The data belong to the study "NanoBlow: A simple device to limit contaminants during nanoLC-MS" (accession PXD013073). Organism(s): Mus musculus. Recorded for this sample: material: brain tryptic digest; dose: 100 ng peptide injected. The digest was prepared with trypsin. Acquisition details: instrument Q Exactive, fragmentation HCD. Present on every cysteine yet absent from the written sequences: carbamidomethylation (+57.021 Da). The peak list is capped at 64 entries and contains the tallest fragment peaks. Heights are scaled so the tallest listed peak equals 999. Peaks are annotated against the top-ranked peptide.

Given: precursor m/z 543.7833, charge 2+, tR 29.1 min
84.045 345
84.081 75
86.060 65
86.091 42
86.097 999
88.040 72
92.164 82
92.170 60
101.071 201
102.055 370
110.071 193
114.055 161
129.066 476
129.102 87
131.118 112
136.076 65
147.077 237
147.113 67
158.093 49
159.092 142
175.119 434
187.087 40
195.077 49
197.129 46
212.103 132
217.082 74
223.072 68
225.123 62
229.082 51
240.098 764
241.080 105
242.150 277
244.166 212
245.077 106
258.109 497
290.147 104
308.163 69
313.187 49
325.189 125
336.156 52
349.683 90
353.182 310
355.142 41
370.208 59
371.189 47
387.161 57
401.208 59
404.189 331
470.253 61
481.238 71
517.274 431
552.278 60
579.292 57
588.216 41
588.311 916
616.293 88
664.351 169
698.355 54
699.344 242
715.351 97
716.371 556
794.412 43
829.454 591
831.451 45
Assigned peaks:
86.097  Imm-L/I
588.311  y5+
240.098  b2-H2O+
829.454  y7+
716.371  y6+
258.109  b2+
175.119  y1+
517.274  y4+
102.055  a1+
84.045  Imm-E-H2O
404.189  y3+
353.182  b3-H2O+
242.150  int. QL
699.344  y6-NH3+
101.071  Imm-Q
241.080  b2-NH3+
290.147  y2+
349.683  y6-H2O++
88.040  Imm-D
481.238  b4-H2O+
470.253  y8-H2O++
552.278  b5-H2O+
370.208  int. QLQ
387.161  y3-NH3+
698.355  y6-H2O+
313.187  int. LQA
158.093  y1-NH3+
371.189  b3+
Candidates, best first:
  EQLQALNDR (very high, 99%)
Modified residues: none; Chemical formula: C44H75N15O17; Calculated mass: 1085.5465 Da; Precursor mass error: +5.1 ppm; Share of listed intensity explained: 69%; Cleavages seen: 7 of 8; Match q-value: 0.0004; Protein: Neurofilament heavy polypeptide (Nefh, P19246); Protein positions: 97-105; Neutral mass: 1085.552 Da